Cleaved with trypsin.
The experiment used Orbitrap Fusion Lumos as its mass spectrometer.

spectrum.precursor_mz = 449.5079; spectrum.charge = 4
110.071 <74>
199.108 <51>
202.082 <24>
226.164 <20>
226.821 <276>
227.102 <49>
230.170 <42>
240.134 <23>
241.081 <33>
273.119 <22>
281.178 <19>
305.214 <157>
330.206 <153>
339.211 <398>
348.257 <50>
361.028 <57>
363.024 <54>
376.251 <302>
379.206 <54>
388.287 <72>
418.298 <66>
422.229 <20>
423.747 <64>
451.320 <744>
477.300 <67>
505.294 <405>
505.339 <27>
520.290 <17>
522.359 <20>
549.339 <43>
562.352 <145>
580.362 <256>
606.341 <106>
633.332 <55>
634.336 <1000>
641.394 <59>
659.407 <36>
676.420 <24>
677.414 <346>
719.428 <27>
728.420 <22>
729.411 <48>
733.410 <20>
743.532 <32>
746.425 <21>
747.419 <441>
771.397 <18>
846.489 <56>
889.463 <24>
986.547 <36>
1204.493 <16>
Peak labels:
m/z 634.336: b3
m/z 451.320: y1
m/z 747.419: b4
m/z 505.294: b2
m/z 339.211: y3²⁺
m/z 677.414: y3
m/z 376.251: b1
m/z 580.362: y2
m/z 305.214: tag ion
m/z 330.206: y3-H2O²⁺
m/z 562.352: y2-H2O
m/z 606.341: a3
m/z 477.300: a2
m/z 846.489: b5
m/z 199.108: PE-CO internal
m/z 348.257: a1
m/z 227.102: PE internal
m/z 729.411: b4-H2O
m/z 659.407: y3-H2O
m/z 986.547: b7-H2O
m/z 719.428: a4
m/z 202.082: SN internal
m/z 273.119: ASN internal
m/z 226.164: y1²⁺
Candidate peptides:
- (tmtpro)-AEEIVASNPEK(tmtpro) | 0.99
Calculated mass: 1794.0020 Da
Precursor mass error: +0.3 ppm
Intensity explained: 80%
Bonds covered: 8 of 10
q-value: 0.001
Order taken from the database: A6-N8